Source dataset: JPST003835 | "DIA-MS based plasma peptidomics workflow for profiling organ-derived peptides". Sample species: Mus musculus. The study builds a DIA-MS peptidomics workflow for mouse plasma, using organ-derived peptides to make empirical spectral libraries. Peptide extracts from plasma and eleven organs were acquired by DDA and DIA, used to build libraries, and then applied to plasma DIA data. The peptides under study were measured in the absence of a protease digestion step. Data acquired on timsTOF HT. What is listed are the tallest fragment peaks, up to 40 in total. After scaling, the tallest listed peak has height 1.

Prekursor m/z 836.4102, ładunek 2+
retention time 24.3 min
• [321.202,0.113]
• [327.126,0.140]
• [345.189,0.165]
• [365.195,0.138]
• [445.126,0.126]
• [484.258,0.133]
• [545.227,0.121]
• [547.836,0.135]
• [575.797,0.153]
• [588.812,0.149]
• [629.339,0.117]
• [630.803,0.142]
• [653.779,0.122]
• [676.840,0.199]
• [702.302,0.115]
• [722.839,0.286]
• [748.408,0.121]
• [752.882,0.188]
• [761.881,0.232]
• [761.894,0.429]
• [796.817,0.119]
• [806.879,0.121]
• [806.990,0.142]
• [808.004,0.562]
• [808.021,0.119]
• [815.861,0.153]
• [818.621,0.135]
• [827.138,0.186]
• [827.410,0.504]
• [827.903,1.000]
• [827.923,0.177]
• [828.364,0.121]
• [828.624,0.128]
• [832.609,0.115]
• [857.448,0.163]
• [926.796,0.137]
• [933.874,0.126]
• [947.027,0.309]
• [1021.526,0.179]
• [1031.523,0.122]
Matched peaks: 722.839: y14^2; 365.195: b3 +QVH; 575.797: b11^2; 676.840: b13^2 +AM; 761.894: b15^2 +GI; 752.882: b15-H2O^2; 827.410: precursor-H2O^2; 827.903: precursor-NH3^2
Possible sequences:
1. QVHPDTGISSKAMGIM, probability 0.90
PTMs: none
Formula: C70H118N20O23S2
Error: -3.7 ppm
Share of listed intensity explained: 36%